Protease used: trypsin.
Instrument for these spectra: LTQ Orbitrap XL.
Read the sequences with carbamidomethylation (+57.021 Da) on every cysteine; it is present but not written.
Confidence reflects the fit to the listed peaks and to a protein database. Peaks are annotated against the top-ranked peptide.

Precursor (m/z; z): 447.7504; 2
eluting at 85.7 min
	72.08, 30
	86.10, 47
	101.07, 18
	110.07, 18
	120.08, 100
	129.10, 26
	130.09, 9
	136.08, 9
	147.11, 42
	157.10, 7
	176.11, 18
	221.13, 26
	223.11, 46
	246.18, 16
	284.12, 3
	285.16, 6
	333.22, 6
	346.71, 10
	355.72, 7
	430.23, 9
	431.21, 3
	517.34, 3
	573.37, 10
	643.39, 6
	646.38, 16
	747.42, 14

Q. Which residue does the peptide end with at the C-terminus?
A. The residue is lysine (K).

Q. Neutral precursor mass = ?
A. A neutral mass of 893.486 Da follows from (m/z − 1.00728) × 2.

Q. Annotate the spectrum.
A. 72.08 (V immonium); 86.10 (L/I immonium); 120.08 (F immonium); 129.10 (y1-H2O); 130.09 (y1-NH3); 147.11 (y1); 221.13 (a2); 246.18 (y2); 517.34 (y5); 646.38 (y6); 747.42 (y7)

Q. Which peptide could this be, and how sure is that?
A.
  FTEASLVK, 99%